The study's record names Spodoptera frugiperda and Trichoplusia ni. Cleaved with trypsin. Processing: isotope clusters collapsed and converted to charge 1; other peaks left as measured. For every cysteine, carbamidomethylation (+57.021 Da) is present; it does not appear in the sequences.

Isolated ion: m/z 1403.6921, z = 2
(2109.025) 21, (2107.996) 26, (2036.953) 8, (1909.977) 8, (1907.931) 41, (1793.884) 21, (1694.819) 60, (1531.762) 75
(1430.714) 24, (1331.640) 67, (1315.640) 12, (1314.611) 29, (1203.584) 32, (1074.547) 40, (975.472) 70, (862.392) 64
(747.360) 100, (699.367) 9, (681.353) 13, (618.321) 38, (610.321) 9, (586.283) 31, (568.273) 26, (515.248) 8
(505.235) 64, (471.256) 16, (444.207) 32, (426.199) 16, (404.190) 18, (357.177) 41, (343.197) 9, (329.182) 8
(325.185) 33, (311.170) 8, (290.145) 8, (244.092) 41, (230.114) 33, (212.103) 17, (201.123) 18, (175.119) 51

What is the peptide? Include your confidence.
AASLQDIAENVYTVQEVIDEITNDR, 99%

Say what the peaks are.
mz,ion
175.119,y1
201.123,internal SL
212.103,b3-H2O
230.114,b3
244.092,internal QD
290.145,y2
311.170,internal SLQ-H2O
325.185,b4-H2O
329.182,internal SLQ
343.197,b4
357.177,internal LQD
404.190,y3
444.207,internal SLQD
471.256,b5
505.235,y4
568.273,b6-H2O
586.283,b6
618.321,y5
681.353,b7-H2O
699.367,b7
747.360,y6
862.392,y7
975.472,y8
1074.547,y9
1203.584,y10
1314.611,y11-NH3
1331.640,y11
1430.714,y12
1531.762,y13
1694.819,y14
1793.884,y15
1907.931,y16
2036.953,y17
2107.996,y18

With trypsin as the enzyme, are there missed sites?
It has none.

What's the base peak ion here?
The ion observed at m/z 747.360 is y6. It represents the last 6 residues (EITNDR), charge 1+.

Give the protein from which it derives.
RNA-binding protein NOB1 (LOC118274296, A0A2H1VJX2, Spodoptera frugiperda), residues 18 to 42.